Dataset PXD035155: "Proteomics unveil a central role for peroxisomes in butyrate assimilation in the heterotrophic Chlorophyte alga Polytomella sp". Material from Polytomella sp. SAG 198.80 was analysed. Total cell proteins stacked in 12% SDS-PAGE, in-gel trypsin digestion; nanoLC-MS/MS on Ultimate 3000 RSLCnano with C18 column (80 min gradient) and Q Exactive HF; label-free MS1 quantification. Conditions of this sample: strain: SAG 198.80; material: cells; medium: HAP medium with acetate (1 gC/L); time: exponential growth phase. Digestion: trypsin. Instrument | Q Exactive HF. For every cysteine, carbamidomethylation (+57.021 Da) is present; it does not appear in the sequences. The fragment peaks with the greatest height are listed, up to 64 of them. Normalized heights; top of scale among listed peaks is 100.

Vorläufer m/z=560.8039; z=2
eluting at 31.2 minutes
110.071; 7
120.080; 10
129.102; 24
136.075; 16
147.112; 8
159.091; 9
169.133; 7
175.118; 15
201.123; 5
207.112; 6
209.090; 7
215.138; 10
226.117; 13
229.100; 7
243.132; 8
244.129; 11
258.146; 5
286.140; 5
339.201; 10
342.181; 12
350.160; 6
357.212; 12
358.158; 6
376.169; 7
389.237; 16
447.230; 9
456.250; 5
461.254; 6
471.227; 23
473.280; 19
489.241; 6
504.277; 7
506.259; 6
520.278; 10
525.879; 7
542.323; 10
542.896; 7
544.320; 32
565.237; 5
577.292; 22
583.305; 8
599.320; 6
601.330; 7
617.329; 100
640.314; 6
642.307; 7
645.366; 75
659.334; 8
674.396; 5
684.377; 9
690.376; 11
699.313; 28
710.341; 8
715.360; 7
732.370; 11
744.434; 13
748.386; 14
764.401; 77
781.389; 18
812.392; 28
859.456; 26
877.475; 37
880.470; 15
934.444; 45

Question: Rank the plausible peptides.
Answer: DKLFPMLEK
Certainty: 0.99

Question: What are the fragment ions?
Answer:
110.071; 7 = ?
120.080; 10 = imm(F)
129.102; 24 = y1-H2O+
136.075; 16 = ?
147.112; 8 = y1+
159.091; 9 = ?
169.133; 7 = ?
175.118; 15 = ?
201.123; 5 = ?
207.112; 6 = ?
209.090; 7 = ?
215.138; 10 = ?
226.117; 13 = b2-H2O+
229.100; 7 = ?
243.132; 8 = ?
244.129; 11 = b2+
258.146; 5 = y2-H2O+
286.140; 5 = ?
339.201; 10 = b3-H2O+
342.181; 12 = internal PML
350.160; 6 = ?
357.212; 12 = b3+
358.158; 6 = ?
376.169; 7 = internal FPM
389.237; 16 = y3+
447.230; 9 = ?
456.250; 5 = ?
461.254; 6 = ?
471.227; 23 = internal PMLE
473.280; 19 = ?
489.241; 6 = ?
504.277; 7 = b4+
506.259; 6 = ?
520.278; 10 = y4+
525.879; 7 = ?
542.323; 10 = ?
542.896; 7 = ?
544.320; 32 = ?
565.237; 5 = ?
577.292; 22 = ?
583.305; 8 = ?
599.320; 6 = y5-H2O+
601.330; 7 = b5+
617.329; 100 = y5+
640.314; 6 = ?
642.307; 7 = ?
645.366; 75 = ?
659.334; 8 = ?
674.396; 5 = ?
684.377; 9 = ?
690.376; 11 = ?
699.313; 28 = ?
710.341; 8 = ?
715.360; 7 = ?
732.370; 11 = b6+
744.434; 13 = ?
748.386; 14 = ?
764.401; 77 = y6+
781.389; 18 = ?
812.392; 28 = ?
859.456; 26 = ?
877.475; 37 = y7+
880.470; 15 = ?
934.444; 45 = ?

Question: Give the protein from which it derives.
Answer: Elongation factor Tu, chloroplastic (PPAR00522_LOCUS3207, A0A6U0UDS7, Polytomella parva), residues 292 to 300.